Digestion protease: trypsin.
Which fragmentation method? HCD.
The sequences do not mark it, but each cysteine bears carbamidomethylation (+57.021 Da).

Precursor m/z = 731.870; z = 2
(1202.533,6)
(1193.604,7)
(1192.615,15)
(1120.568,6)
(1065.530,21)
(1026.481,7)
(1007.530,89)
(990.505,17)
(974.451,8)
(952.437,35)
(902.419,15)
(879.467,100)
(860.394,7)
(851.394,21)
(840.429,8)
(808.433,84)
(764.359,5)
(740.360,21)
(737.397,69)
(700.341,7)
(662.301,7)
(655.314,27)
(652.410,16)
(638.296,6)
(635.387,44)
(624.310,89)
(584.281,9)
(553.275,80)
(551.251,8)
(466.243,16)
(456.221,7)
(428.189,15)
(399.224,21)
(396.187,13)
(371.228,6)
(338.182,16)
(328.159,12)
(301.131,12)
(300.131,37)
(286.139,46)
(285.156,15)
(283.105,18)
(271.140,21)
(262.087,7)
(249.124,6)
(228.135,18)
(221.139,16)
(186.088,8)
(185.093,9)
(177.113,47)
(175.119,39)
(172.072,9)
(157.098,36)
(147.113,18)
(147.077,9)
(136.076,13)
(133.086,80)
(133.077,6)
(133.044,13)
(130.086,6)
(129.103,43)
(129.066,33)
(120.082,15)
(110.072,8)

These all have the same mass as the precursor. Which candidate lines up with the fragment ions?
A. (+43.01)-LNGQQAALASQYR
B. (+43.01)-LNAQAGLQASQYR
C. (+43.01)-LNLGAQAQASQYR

It's A: (+43.01)-LNGQQAALASQYR. The number of matched b and y ions is 16 for A, 8 for B and 8 for C.

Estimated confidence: 90%
Interpreted peaks: y1 = 175.119 | y2 = 338.182 | y3 = 466.243 | y4 = 553.275 | y5 = 624.310 | y6 = 737.397 | y7 = 808.433 | y8 = 879.467 | y9 = 1007.530 | y11 = 1192.615 | b1 = 157.098 | b2 = 271.140 | b3 = 328.159 | b4 = 456.221 | b5 = 584.281 | b6 = 655.314 | y9-NH3 = 990.505 | b6-NH3 = 638.296 | a1 = 129.103 | internal NG = 172.072 | internal GQ = 186.088 | internal NGQ = 300.131 | internal NGQQ = 428.189 | immonium Y = 136.076